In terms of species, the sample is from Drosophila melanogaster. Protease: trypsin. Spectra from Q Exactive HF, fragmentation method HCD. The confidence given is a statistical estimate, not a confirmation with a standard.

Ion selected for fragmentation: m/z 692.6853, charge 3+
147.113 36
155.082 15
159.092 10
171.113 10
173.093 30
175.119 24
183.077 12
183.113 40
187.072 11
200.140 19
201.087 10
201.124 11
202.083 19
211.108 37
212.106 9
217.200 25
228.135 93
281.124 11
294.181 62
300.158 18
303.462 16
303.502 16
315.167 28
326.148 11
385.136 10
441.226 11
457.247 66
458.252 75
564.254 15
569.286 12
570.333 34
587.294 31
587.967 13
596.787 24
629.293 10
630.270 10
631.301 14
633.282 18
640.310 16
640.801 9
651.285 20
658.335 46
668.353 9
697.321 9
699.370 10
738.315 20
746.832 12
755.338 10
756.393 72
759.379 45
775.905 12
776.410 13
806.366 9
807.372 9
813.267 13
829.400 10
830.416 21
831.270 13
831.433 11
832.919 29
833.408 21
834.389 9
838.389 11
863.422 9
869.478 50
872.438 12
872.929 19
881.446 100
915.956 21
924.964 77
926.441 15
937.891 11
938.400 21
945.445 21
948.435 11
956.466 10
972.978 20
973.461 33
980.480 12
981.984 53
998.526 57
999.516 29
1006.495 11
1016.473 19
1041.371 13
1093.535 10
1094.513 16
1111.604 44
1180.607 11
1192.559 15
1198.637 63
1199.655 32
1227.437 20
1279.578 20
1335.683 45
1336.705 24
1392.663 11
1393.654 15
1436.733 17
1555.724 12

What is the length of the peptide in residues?
Residues: 18.

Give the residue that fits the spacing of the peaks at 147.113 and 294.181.
The gap comes to 147.068. The residue that fits is phenylalanine (F), residue mass 147.068.

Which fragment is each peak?
ion	m/z
y1 +K	147.113
y2 +F	294.181
y3 +Y	457.247
y4 +I	570.333
y5 +E	699.370
y6 +G	756.393
y7 +L	869.478
y8 +E	998.526
y9 +I	1111.604
y10 +S	1198.637
y11 2+ +H	668.353
y12 +T	1436.733
y13 2+ +N	775.905
y14 2+ +N	832.919
y15 2+ +P	881.446
y15 3+	587.967
y16 2+ +S	924.964
y17 2+ +N	981.984
b2 +IN	228.135
b3 +S	315.167
b6 +PNN	640.310
y15-H2O 2+	872.438
y15-NH3 2+	872.929
y16-H2O 2+	915.956
y17-H2O 2+	972.978
y17-NH3 2+	973.461
b2-NH3	211.108
b17-H2O 2+	956.466
a2	200.140
int LG	171.113
int SI-H2O	183.113
int GE	187.072
int SI	201.124
int NS	202.083
int ELG	300.158
int PNN	326.148
int PNNTH	564.254
int PNNTHS	651.285
y13 2+ M+1	776.410

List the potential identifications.
#1 INSPNNTHSIELGEIYFK: 99%